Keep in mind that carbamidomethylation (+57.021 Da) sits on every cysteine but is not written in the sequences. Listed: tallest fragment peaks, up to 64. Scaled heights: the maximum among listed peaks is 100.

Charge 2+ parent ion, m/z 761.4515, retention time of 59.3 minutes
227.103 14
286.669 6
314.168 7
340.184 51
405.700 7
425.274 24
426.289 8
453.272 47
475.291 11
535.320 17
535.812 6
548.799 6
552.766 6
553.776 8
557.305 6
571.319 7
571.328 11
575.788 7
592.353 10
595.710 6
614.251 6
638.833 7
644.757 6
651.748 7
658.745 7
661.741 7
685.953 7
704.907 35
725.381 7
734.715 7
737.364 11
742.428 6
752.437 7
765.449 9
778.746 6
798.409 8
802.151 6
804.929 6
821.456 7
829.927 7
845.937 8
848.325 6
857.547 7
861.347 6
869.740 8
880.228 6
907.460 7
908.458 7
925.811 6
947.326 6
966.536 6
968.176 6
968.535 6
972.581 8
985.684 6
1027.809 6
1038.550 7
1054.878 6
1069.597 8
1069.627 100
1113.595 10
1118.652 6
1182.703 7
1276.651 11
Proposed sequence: LPEIPDLAVVAVSAK (prob. 99%)
Modifications: none | Theoretical neutral mass: 1520.8814 Da | Precursor error: +4.6 ppm | Matched intensity: 48% | Bonds covered: 7 of 14 | Organism: Candidatus Lokiarchaeum | Precursor neutral mass: 1520.888 Da | Residues whose order the peaks leave open: P2-E3, L7-V10, V12-K15
Interpreted peaks:
227.103 → PE internal
340.184 → b_3
425.274 → a_4
453.272 → b_4
475.291 → y_5
535.320 → y_11++
704.907 → y_14++
752.437 → prec-H2O++
857.547 → y_9
972.581 → y_10
1069.627 → y_11
1118.652 → b_11
1182.703 → y_12

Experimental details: The sample was taken from Candidatus Lokiarchaeum ossiferum. The study asks which proteins interact with the archaeal actin homologue (Lokiactin) in the Asgard archaeon Candidatus Lokiarchaeum ossiferum, as part of work on actin-dependent protrusion dynamics and crawling motility. Formaldehyde-crosslinked enrichment cultures were lysed, and Lokiactin complexes were immunoprecipitated with an anti-Lokiactin antibody, with IgG beads as the negative control, in replicate pull-downs. Conditions of this sample: material: formaldehyde-crosslinked cell lysate; treatment: IgG beads (control); extract: immunoprecipitation, on-bead digest. Protein cleavage by trypsin. What were the spectra measured on? timsTOF HT.